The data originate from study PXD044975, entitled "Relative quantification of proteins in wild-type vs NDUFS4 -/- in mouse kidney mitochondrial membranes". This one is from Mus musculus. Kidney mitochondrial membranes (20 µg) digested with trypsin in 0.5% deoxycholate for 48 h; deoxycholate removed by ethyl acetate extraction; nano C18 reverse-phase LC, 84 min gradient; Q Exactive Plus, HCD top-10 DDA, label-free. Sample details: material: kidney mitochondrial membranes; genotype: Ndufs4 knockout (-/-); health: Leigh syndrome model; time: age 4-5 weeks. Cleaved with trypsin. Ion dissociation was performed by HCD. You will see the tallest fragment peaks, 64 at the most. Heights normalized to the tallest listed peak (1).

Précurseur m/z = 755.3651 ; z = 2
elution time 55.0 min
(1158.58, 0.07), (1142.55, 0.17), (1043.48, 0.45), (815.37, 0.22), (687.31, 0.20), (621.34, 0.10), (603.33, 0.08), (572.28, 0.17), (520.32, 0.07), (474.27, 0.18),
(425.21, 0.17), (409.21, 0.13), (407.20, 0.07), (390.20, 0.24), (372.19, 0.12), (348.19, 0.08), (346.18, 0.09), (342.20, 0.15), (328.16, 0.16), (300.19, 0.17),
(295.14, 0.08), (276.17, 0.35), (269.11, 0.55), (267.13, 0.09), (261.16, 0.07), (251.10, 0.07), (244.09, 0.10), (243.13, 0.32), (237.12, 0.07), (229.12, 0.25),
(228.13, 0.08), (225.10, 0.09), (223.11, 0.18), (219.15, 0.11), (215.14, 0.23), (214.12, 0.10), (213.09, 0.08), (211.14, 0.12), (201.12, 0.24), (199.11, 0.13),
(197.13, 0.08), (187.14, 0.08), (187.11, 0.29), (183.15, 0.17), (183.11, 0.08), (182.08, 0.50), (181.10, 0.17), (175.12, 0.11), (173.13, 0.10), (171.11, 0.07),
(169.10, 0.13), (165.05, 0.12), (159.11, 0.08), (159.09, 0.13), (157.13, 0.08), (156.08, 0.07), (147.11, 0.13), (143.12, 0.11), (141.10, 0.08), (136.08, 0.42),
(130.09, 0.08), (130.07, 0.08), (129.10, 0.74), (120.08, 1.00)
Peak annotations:
182.08,y1 +Y
269.11,y2 +S
225.10,b2 +HS
425.21,b4 +SI
572.28,b5 +F
687.31,b6 +D
815.37,b7 +Q
1043.48,b9 +LD
1142.55,b10 +V
251.10,y2-H2O
407.20,b4-H2O
348.19,int(SIF)
120.08,Imm-F
136.08,Imm-Y
First choice: HSSIFDQLDVVSY
Estimated confidence: 0.99
Next best: none
Modified residues: none
Monoisotopic mass: 1508.7147 Da
Mass error: +0.6 ppm
Matched intensity: 37%
Backbone bonds with an ion: 9 of 12
From protein: 55 kDa erythrocyte membrane protein (Mpp1, P70290)
Protein's organism: Mus musculus
Precursor neutral mass: 1508.716 Da
Cleavage: one end was not made by the enzyme